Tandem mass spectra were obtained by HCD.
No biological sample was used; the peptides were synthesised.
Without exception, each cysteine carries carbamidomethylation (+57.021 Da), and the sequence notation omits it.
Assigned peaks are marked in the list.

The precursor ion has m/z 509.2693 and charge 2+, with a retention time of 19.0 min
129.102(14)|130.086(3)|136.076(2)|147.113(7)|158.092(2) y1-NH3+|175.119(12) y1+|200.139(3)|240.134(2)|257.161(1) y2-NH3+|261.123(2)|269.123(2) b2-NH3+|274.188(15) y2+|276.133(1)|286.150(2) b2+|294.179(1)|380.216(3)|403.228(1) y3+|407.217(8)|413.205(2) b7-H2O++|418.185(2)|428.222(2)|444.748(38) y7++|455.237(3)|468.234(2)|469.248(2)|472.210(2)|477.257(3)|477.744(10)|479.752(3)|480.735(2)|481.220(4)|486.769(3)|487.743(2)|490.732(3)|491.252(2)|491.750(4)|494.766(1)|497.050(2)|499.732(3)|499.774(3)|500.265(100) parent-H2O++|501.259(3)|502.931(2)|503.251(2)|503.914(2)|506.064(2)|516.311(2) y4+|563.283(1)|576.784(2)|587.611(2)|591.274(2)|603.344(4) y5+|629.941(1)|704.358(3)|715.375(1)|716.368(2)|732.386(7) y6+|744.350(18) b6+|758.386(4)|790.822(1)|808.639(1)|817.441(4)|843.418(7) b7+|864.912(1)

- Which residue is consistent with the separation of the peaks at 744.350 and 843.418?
  The match is valine (V): gap 99.068, residue mass 99.068.

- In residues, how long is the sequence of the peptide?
  The peptide has 8 residues.

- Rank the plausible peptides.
  ERESLEVR (0.99)

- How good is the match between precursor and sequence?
  We calculate m/z 509.2698, so the error is -1.0 ppm.